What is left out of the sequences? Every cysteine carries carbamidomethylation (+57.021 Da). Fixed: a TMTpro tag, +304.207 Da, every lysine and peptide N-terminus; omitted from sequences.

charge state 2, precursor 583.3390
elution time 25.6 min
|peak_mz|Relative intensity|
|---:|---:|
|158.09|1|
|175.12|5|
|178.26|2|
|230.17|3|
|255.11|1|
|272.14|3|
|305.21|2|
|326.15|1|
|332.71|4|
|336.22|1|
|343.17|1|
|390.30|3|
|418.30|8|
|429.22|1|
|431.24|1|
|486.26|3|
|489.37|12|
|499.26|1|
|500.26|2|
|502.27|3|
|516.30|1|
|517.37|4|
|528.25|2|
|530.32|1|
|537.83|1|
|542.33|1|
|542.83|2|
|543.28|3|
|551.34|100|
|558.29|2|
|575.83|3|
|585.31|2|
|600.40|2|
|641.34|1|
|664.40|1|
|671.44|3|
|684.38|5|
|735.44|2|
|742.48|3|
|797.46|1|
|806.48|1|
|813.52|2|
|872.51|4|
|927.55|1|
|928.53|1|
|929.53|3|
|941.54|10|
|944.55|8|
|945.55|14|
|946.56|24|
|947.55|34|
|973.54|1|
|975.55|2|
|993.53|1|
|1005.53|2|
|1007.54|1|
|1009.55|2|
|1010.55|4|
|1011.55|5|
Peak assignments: 175.12 [y1], 431.24 [y4], 502.27 [y5], 418.30 [b1], 517.37 [b2], 664.40 [b3], 735.44 [b4], 806.48 [b5], 158.09 [y1-NH3], 272.14 [y2-NH3], 343.17 [y3-NH3], 585.31 [y6-CH4SO], 684.38 [y7-CH4SO], 600.40 [b3-CH4SO], 671.44 [b4-CH4SO], 742.48 [b5-CH4SO], 813.52 [b6-CH4SO], 927.55 [b7-CH4SO], 973.54 [b7-H2O], 390.30 [a1], 489.37 [a2], 551.34 [p-CH4SO(2+)], 305.21 [intact tag]
Proposed sequence: LVM[+15.9949]AAANR (confidence 0.90)
Calculated mass: 1164.6610 Da; Bond coverage: 6 of 7; Organism: Mus musculus; Observed mass: 1164.663 Da; Order taken from the database: A6-N7

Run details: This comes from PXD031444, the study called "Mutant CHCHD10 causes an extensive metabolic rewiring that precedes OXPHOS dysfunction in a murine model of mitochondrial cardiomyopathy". Sample from Mus musculus. Recorded for this sample: material: heart. The protease used was trypsin. Precursors were fragmented using HCD; instrument: Orbitrap Fusion Lumos.